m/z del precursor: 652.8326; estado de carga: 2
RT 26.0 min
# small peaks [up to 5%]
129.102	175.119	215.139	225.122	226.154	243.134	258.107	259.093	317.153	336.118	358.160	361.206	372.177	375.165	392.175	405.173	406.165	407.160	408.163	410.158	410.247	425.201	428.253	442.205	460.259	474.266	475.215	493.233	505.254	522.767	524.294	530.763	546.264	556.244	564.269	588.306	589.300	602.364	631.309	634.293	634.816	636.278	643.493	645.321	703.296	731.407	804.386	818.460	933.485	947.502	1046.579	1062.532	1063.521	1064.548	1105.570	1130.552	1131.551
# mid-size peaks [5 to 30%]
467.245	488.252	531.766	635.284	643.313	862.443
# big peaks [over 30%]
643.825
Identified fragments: 175.119 y1+, 474.266 y4+, 602.364 y5+, 731.407 y6+, 862.443 y7+, 933.485 y8+, 467.245 y8++, 1062.532 y9+, 531.766 y9++, 588.306 y10++, 243.134 b2+, 372.177 b3+, 703.296 b6+, 1130.552 b10+, 522.767 y9-H2O++, 225.122 b2-H2O+, 425.201 b4-H2O+, 556.244 b5-H2O+, 215.139 a2+, 643.825 parent-H2O++, 428.253 int(KEVA)
Rank 1: ELEAMEKEVAR (high)
PTMs: none; Theoretical neutral mass: 1303.6442 Da; Bond coverage: 8 of 10; Measured neutral mass: 1303.651 Da

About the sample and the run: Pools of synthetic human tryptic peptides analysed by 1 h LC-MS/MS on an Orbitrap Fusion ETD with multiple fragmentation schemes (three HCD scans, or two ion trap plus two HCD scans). Fragmentation | HCD. No biological sample was used; the peptides were synthesised.